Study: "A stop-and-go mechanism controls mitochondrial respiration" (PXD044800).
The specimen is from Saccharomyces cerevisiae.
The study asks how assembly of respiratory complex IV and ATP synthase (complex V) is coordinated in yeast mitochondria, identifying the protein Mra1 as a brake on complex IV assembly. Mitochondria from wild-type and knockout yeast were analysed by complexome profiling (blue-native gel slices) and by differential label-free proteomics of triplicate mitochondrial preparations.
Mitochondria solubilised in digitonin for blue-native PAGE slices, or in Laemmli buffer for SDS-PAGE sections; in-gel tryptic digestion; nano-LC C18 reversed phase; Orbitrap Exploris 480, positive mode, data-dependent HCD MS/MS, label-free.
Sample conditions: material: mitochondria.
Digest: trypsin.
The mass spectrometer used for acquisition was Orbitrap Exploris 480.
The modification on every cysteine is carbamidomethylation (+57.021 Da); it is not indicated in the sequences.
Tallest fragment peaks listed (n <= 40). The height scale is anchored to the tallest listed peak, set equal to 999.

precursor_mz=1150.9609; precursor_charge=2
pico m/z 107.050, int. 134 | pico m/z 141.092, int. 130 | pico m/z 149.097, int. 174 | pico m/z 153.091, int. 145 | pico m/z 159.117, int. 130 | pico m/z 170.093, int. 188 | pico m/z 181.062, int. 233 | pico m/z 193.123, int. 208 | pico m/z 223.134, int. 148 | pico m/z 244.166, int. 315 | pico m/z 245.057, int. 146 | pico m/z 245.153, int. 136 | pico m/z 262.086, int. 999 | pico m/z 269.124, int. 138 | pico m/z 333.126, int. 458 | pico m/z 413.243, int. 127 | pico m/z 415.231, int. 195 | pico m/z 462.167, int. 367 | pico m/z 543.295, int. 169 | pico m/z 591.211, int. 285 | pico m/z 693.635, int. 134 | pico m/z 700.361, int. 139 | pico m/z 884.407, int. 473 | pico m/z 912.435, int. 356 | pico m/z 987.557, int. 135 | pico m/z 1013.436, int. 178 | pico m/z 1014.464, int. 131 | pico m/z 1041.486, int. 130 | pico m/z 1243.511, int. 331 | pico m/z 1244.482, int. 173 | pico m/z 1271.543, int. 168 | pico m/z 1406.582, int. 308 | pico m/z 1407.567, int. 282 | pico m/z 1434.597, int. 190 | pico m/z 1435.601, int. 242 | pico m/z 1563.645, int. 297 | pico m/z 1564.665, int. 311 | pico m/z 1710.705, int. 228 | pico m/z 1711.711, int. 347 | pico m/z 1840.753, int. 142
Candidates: unassigned
Observed mass: 2299.907 Da